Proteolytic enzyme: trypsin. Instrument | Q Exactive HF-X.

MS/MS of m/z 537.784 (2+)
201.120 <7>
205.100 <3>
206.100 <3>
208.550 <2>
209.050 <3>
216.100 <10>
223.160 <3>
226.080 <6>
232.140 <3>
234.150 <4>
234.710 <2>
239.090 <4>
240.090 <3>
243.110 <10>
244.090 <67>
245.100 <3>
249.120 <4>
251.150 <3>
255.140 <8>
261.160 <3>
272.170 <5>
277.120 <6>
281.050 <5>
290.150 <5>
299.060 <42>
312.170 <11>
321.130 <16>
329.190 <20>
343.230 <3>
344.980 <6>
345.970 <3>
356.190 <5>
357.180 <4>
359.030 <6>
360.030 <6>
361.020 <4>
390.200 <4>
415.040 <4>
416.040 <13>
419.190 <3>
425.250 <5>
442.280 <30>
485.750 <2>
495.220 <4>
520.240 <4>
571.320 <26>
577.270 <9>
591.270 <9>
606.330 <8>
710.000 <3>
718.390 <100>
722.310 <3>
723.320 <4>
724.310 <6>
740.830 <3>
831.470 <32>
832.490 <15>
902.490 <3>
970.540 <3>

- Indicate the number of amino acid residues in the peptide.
  Number of residues: 10.

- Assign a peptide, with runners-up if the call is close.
  DGAIFELGPR 99%

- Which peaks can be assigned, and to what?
  y2 (272.170); y3 (329.190); y4 (442.280); y5 (571.320); y6 (718.390); y7 (831.470); b3 (244.090); b4 (357.180); y3-NH3 (312.170); y4-NH3 (425.250); b3-H2O (226.080); a3 (216.100); internal IF (261.160); internal FE (277.120); internal IFE (390.200)

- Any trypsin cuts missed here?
  No missed cleavages.

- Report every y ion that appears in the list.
  y2, y3, y4, y5, y6 and y7.

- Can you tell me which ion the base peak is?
  For m/z 718.390, the assignment is y6: the last 6 residues (FELGPR), charge 1+.